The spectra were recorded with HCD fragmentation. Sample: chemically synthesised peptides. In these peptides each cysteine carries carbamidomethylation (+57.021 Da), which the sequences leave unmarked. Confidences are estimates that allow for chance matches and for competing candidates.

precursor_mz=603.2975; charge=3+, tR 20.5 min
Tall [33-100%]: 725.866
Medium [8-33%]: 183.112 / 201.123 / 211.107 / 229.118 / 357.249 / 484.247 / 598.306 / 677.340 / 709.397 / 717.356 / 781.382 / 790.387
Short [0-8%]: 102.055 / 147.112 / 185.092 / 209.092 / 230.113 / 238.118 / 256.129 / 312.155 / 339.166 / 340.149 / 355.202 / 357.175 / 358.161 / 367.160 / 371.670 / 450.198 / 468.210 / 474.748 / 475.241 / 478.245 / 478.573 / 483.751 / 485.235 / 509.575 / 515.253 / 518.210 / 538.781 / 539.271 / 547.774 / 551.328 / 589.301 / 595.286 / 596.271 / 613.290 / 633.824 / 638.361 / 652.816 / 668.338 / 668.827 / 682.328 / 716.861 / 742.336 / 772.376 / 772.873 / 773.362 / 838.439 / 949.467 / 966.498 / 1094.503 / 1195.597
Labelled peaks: 147.112 -> y1 +K | 357.249 -> y3 +PL | 551.328 -> y5 +GH | 638.361 -> y6 +S | 709.397 -> y7 +A | 355.202 -> y7++ | 838.439 -> y8 +E | 966.498 -> y9 +Q | 483.751 -> y9++ | 1195.597 -> y11 +TQ | 598.306 -> y11++ | 633.824 -> y12++ +A | 677.340 -> y13++ +S | 725.866 -> y14++ +P | 484.247 -> y14+++ | 790.387 -> y15++ +E | 229.118 -> b2 +EV | 358.161 -> b3 +E | 949.467 -> y9-NH3 | 474.748 -> y9-H2O++ | 475.241 -> y9-NH3++ | 538.781 -> y10-H2O++ | 539.271 -> y10-NH3++ | 589.301 -> y11-H2O++ | 668.338 -> y13-H2O++ | 668.827 -> y13-NH3++ | 716.861 -> y14-H2O++ | 717.356 -> y14-NH3++ | 781.382 -> y15-H2O++ | 211.107 -> b2-H2O | 340.149 -> b3-H2O | 102.055 -> a1 | 201.123 -> a2 | 185.092 -> internal PS | 230.113 -> internal TQ | 238.118 -> internal PSA-H2O | 256.129 -> internal PSA | 357.175 -> internal PSAT | 485.235 -> internal PSATQ | 613.290 -> internal PSATQQ
Suggested sequence: EVEPSATQQEASGHPLK
Conf.: near certain
Elemental formula: C76H122N22O29
Share of listed intensity explained: 84%
Neutral mass: 1806.871 Da